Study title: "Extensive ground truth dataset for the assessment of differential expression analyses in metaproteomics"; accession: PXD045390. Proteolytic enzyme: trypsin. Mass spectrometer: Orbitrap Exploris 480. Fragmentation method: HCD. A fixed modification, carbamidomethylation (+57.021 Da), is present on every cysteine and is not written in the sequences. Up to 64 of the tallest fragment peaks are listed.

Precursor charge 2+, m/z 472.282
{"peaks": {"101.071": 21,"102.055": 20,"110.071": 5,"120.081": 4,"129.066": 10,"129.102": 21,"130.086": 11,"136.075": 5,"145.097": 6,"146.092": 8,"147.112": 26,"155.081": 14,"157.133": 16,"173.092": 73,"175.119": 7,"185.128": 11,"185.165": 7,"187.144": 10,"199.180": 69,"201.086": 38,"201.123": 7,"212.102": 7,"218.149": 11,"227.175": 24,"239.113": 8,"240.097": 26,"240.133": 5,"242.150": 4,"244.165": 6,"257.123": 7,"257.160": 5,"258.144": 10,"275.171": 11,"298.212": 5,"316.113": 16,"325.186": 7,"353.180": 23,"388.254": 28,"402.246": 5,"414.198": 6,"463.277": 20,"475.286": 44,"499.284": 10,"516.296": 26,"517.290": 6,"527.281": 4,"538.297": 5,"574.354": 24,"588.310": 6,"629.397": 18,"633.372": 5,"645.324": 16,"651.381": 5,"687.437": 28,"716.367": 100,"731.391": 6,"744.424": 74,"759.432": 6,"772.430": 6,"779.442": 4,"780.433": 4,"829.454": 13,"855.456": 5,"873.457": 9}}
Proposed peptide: QQLVSLQK
Match confidence: 99%
Could also be: -
Modifications: none
Molecular formula: C41H74N12O13
Calculated mass: 942.5498 Da
Explained intensity: 31%
Bond coverage: 6 of 7
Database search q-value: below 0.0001
Measured neutral mass: 942.549 Da
Order not fixed by the main ion series: none
Fragment ions:
m/z 101.071: a1
m/z 129.102: y1-H2O
m/z 130.086: y1-NH3
m/z 147.112: y1
m/z 239.113: b2-H2O
m/z 240.097: b2-NH3
m/z 257.123: b2
m/z 257.160: y2-H2O
m/z 258.144: y2-NH3
m/z 275.171: y2
m/z 353.180: b3-NH3
m/z 388.254: y3
m/z 463.277: precursor-H2O++
m/z 475.286: y4
m/z 538.297: b5-H2O
m/z 574.354: y5
m/z 651.381: b6-H2O
m/z 687.437: y6
m/z 779.442: b7-H2O